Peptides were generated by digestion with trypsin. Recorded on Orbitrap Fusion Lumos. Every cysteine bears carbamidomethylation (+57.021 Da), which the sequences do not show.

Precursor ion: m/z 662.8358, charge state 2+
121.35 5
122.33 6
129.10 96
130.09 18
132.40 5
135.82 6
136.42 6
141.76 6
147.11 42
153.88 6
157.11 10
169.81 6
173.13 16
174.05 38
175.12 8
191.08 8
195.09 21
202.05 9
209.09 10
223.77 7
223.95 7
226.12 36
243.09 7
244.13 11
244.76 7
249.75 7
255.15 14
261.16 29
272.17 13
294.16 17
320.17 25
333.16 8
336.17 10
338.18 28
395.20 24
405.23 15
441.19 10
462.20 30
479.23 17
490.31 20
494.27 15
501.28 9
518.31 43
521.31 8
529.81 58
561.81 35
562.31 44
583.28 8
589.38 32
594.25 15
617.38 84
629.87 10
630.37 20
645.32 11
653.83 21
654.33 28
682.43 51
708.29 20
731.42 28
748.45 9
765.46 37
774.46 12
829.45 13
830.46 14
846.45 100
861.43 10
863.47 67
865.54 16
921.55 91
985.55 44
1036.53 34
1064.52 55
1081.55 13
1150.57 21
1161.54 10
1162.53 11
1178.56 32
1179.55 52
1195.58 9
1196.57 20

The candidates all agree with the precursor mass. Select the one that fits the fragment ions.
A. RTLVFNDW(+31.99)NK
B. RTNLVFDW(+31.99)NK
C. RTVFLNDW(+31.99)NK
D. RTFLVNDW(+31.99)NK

Answer: D
Counting the matched b and y ions gives 10 for A, 8 for B, 10 for C and 12 for D.

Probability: 90%
Fragment ions: [(147.11, "y1"), (261.16, "y2"), (479.23, "y3"), (594.25, "y4"), (708.29, "y5"), (405.23, "b3"), (518.31, "b4"), (617.38, "b5"), (731.42, "b6"), (846.45, "b7"), (1064.52, "b8"), (1178.56, "b9"), (129.10, "y1-H2O"), (130.09, "y1-NH3"), (244.13, "y2-NH3"), (462.20, "y3-NH3"), (501.28, "b4-NH3"), (1161.54, "b9-NH3"), (490.31, "a4"), (589.38, "a5"), (1036.53, "a8"), (1150.57, "a9"), (653.83, "prec-H2O²⁺"), (654.33, "prec-NH3²⁺")]